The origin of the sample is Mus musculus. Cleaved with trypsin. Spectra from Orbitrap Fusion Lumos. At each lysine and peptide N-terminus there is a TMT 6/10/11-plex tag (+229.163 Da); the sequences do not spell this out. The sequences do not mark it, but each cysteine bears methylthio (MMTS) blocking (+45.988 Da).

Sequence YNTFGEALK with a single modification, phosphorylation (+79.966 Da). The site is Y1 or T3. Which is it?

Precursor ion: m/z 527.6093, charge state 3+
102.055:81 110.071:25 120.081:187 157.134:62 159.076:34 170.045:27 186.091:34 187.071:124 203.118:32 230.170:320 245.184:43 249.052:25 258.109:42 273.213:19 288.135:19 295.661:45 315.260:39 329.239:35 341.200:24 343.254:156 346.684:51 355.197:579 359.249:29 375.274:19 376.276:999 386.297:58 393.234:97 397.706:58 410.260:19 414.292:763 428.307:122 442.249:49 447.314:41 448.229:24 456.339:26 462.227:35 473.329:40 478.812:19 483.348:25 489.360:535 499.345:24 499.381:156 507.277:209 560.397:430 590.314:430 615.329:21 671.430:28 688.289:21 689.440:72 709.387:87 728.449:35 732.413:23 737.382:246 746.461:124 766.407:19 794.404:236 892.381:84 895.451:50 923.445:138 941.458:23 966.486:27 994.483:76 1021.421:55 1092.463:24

It is on T3, making the peptide YNT(+79.97)FGEALK. With the modification on T3 there is a fit to b1+ at 393.234 and b2+ at 507.277; with it on Y1 there is not.

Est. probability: 0.99
Ions assigned: {"376.276": "y1+", "489.360": "y2+", "560.397": "y3+", "590.314": "b3-H3PO4+", "230.170": "whole tag", "737.382": "b4-H3PO4+", "794.404": "b5-H3PO4+", "507.277": "b2+", "120.081": "imm. F", "923.445": "b6-H3PO4+", "746.461": "y5+", "187.071": "int. GE", "393.234": "b1+", "892.381": "b5+", "102.055": "imm. E", "994.483": "b7-H3PO4+", "689.440": "y4+", "1021.421": "b6+", "245.184": "y2++", "258.109": "int. GEA", "728.449": "y5-H2O+", "159.076": "int. GE-CO", "359.249": "y1-NH3+", "671.430": "y4-H2O+", "1092.463": "b7+", "688.289": "b3+"}